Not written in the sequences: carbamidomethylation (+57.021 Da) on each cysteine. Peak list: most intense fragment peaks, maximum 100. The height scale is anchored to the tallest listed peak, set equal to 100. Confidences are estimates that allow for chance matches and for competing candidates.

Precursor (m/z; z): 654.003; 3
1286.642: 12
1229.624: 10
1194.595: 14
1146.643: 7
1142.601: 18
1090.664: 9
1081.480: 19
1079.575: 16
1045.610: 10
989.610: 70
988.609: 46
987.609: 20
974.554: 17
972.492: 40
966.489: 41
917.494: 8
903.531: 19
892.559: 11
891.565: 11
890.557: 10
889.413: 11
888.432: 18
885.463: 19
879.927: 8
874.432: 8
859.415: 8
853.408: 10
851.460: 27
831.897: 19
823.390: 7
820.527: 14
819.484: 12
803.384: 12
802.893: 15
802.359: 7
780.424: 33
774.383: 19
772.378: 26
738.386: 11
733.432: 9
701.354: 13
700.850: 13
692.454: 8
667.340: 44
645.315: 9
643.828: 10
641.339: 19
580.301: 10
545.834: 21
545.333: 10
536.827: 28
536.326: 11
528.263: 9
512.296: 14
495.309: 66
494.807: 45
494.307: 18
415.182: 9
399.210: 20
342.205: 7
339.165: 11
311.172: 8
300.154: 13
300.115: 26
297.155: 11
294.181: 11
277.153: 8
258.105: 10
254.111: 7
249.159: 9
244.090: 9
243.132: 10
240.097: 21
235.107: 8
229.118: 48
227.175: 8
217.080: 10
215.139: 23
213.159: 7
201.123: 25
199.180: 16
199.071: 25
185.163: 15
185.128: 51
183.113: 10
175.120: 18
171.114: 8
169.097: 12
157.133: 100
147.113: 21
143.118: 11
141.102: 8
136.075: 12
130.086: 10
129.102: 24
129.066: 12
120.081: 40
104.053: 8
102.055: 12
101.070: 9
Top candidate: AILDFNGSGLSLMEISHR (0.99)
Modifications: none; Formula: C85H138N24O27S; Intensity explained: 29%; Backbone bonds with an ion: 14 of 17; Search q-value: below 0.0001; Residues the ladder does not order: A1-I2, G9-L10, S16-H17
Annotation:
y1: 175.12
y3: 399.21
y4: 512.30
y5: 641.34
y6: 772.38
y7: 885.46
y8: 972.49
y10: 1142.60
y11: 1229.62
y12: 1286.64
y12^2+: 643.83
y13^2+: 700.85
y14^2+: 774.38
y15^2+: 831.90
y16^2+: 888.43
b2: 185.13
y15-17^2+: 823.39
y16-17^2+: 879.93
a2: 157.13
imm(E): 102.06
imm(M): 104.05
imm(F): 120.08
y13^2+ M+1: 701.35
Likely interfering peptide: LDLDALSYELR (2+, m/z 654.34): b2 229.12, b5 528.26, y5 667.34, y6 780.42, y7 851.46, y8 966.49, y9 1079.58, y10 1194.60

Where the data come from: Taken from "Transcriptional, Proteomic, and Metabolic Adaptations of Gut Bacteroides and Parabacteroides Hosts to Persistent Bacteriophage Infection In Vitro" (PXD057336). Proteins were digested with trypsin. Fragmentation was carried out by HCD, with Orbitrap Exploris 480 as the instrument.